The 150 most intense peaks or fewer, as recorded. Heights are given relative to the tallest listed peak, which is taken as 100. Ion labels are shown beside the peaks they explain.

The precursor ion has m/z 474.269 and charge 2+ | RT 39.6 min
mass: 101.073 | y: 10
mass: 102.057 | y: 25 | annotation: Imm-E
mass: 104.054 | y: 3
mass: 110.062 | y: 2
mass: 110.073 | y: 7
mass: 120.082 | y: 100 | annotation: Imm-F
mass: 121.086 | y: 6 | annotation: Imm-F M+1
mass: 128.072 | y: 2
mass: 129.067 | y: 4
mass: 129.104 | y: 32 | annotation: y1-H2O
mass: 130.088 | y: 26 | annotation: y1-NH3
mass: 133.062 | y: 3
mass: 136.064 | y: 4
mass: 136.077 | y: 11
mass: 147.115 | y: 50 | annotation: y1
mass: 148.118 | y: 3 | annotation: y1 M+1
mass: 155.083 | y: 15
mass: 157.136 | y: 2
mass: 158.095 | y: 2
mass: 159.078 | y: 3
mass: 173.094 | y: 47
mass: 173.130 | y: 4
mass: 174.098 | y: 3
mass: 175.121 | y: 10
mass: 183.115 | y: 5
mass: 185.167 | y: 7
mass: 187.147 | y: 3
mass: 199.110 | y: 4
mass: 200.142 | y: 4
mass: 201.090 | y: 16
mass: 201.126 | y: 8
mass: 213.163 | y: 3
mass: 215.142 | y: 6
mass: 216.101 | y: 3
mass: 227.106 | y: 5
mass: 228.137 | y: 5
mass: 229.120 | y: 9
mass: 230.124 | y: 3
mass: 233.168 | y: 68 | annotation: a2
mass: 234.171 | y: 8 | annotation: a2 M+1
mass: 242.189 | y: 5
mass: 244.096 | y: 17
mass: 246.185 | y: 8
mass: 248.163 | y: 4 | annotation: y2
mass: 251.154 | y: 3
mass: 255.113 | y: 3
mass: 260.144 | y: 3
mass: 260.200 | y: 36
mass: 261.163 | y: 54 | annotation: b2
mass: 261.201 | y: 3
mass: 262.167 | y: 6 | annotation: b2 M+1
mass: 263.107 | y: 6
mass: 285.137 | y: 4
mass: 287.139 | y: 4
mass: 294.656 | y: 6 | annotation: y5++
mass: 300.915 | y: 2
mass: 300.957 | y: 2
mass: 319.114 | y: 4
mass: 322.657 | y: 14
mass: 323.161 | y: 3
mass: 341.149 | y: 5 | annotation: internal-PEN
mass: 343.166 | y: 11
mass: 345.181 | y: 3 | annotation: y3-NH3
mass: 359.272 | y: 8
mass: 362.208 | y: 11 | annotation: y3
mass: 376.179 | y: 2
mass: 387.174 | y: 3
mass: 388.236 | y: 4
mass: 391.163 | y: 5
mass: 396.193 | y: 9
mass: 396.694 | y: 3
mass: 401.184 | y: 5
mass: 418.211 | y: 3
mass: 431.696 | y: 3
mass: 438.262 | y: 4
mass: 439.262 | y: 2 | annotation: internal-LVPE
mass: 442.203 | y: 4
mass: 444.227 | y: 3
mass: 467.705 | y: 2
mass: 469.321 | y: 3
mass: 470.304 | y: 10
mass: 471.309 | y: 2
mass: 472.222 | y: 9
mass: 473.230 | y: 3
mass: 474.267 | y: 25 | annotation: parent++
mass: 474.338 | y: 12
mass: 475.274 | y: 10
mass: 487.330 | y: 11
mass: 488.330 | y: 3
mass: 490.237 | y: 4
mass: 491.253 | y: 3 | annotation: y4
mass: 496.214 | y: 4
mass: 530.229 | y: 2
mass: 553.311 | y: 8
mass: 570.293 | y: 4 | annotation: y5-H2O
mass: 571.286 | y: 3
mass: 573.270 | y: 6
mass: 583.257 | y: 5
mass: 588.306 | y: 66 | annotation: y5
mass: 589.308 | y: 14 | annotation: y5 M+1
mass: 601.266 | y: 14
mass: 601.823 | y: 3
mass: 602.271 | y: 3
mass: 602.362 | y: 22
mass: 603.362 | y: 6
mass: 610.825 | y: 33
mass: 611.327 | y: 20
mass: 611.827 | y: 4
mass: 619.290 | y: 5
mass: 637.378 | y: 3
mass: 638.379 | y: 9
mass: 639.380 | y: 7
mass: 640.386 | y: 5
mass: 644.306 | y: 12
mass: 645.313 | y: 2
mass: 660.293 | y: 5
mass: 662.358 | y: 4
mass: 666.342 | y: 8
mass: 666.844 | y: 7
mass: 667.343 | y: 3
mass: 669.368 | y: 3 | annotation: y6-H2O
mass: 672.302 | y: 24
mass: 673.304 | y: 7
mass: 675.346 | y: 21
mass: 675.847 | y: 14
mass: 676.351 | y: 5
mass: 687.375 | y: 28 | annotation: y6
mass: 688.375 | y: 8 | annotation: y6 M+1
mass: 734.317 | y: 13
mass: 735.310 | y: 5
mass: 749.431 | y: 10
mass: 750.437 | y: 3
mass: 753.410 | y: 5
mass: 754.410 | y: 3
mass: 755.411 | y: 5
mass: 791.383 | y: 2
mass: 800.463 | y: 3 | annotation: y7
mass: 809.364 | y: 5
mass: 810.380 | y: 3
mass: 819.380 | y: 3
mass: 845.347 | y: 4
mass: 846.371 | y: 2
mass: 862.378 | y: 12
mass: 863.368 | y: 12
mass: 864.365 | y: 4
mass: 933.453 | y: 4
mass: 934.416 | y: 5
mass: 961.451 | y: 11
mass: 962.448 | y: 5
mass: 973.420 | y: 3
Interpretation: FLVPENTK
Conf.: 0.99
Chemical formula: C44H70N10O13 | Monoisotopic mass: 946.5124 Da | Matched intensity: 39% | Backbone bonds with an ion: 7 of 7
Probably co-isolated: AEDREAFDQVIK (3+), giving b2 at 201.09, y2 at 260.20, y3 at 359.27, b4 at 472.22, y4 at 487.33, b5 at 601.27, y5 at 602.36, b6 at 672.30, y6 at 749.43, b7 at 819.38

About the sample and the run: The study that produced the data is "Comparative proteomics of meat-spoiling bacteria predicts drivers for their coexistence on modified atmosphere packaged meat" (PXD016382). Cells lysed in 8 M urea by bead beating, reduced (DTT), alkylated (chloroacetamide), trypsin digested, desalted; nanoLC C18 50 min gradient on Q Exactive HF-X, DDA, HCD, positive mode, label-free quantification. The sample: material: bacterial cells; medium: meat simulation medium; time: exponential growth phase. For digestion, trypsin was used. The measurements used Q Exactive HF-X as the mass spectrometer and HCD for fragmentation.